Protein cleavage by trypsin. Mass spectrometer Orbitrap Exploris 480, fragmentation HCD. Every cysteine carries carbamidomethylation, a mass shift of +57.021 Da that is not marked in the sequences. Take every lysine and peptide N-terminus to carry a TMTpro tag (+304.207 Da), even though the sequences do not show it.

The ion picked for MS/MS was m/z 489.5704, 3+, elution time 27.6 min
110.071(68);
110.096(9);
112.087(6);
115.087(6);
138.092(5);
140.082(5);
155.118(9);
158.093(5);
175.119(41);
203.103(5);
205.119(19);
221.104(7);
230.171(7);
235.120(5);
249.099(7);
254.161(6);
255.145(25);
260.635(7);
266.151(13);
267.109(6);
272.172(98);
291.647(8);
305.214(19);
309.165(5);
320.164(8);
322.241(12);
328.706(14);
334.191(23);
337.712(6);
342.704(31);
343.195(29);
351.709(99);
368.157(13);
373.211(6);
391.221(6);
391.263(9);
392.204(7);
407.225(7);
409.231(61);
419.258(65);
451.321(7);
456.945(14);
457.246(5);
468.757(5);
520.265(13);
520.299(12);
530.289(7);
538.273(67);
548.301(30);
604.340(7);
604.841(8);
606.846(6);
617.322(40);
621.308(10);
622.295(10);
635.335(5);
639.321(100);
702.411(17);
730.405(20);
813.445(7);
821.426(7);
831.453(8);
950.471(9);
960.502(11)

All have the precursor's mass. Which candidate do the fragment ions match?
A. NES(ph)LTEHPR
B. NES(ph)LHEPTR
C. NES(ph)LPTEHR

A
How many b and y ions does each candidate match? 9 for A, 5 for B and 5 for C.

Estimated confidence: very high
Fragment ions: 175.119 is y1, 272.172 is y2, 409.231 is y3, 205.119 is y3++, 538.273 is y4, 639.321 is y5, 320.164 is y5++, 419.258 is b1, 548.301 is b2, 158.093 is y1-NH3, 254.161 is y2-H2O, 255.145 is y2-NH3, 391.221 is y3-H2O, 392.204 is y3-NH3, 520.265 is y4-H2O, 260.635 is y4-H2O++, 621.308 is y5-H2O, 622.295 is y5-NH3, 821.426 is y7-H3PO4, 950.471 is y8-H3PO4, 530.289 is b2-H2O, 617.322 is b3-H3PO4, 730.405 is b4-H3PO4, 831.453 is b5-H3PO4, 960.502 is b6-H3PO4, 391.263 is a1, 235.120 is internal-HP, 249.099 is internal-EH-H2O, 267.109 is internal-EH, 368.157 is internal-TEH, 110.071 is imm H, 112.087 is imm R-NH3, 305.214 is whole tag